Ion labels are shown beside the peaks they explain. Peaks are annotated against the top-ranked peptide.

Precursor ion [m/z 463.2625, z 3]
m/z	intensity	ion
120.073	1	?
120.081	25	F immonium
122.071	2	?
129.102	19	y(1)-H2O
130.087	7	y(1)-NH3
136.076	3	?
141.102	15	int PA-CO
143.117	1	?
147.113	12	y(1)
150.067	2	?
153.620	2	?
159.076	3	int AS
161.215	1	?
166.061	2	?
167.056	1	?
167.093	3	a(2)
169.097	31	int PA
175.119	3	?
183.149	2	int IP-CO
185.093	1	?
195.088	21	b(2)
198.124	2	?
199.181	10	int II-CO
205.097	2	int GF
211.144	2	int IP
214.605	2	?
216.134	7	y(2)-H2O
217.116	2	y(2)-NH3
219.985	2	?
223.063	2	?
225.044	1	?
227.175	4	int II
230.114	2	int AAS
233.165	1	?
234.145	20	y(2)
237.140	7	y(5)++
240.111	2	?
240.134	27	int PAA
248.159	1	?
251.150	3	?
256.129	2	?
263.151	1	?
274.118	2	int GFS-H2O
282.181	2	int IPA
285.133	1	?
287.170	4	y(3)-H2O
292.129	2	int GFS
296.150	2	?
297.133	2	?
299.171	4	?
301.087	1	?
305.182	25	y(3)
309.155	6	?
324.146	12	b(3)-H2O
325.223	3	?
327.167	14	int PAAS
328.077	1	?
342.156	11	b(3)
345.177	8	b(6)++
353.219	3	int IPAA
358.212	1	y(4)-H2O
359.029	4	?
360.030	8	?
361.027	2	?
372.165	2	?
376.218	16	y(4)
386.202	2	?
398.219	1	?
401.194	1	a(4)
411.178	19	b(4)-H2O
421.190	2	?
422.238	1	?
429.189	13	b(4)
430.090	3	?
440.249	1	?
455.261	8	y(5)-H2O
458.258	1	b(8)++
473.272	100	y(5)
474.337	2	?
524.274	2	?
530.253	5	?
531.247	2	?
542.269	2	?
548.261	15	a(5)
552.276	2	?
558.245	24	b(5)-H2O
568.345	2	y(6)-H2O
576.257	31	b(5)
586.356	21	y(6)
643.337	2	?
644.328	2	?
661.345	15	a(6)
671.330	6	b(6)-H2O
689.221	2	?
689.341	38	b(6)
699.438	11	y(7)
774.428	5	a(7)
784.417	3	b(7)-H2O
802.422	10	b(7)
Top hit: HGFSFIIIPAASK
Probability correct: 99%
Mods: none
Mass error: -0.2 ppm
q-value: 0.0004
Precursor neutral mass: 1386.766 Da
Order not shown by the fragments: H1-G2

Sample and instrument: Proteins were digested with trypsin. The instrument in this experiment was Q Exactive; ions were fragmented by HCD.